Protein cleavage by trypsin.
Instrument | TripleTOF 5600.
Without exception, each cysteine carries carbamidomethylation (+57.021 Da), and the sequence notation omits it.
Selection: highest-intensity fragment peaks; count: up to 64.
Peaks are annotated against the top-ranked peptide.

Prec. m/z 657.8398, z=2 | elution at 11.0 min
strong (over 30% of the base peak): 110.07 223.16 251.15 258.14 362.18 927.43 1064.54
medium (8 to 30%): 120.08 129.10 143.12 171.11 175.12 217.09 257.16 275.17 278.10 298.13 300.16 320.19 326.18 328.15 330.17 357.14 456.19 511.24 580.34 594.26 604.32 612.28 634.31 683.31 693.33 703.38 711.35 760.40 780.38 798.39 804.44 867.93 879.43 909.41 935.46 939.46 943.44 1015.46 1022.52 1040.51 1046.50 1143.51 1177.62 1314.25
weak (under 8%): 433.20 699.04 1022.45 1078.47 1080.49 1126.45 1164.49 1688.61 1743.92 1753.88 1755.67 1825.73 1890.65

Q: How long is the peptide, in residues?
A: Peptide length = 11 residues.

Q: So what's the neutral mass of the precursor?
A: It comes to 1313.665 Da, via (m/z − 1.00728) × 2.

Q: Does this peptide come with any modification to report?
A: Negative.

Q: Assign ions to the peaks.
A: y2+ (275.17) | y7+ (804.44) | y9+ (1064.54) | y10+ (1177.62) | b2+ (251.15) | b4+ (511.24) | b5+ (612.28) | b6+ (711.35) | b7+ (798.39) | b8+ (927.43) | b9+ (1040.51) | y2-NH3+ (258.14) | y9-H2O+ (1046.50) | b3-H2O+ (362.18) | b5-H2O+ (594.26) | b6-H2O+ (693.33) | b7-H2O+ (780.38) | b8-H2O+ (909.41) | b9-H2O+ (1022.52) | a2+ (223.16) | internal-SEL (330.17) | H immonium (110.07)

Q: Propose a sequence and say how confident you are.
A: HIEMTVSELQK [very high, 99%]

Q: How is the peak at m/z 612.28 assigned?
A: The peak at m/z 612.28 comes from b5+, that is, the first 5 residues (HIEMT), charge 1+.

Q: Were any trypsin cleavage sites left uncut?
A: There are none.

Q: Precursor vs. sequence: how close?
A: The expected m/z is 657.8397, making the error +0.1 ppm.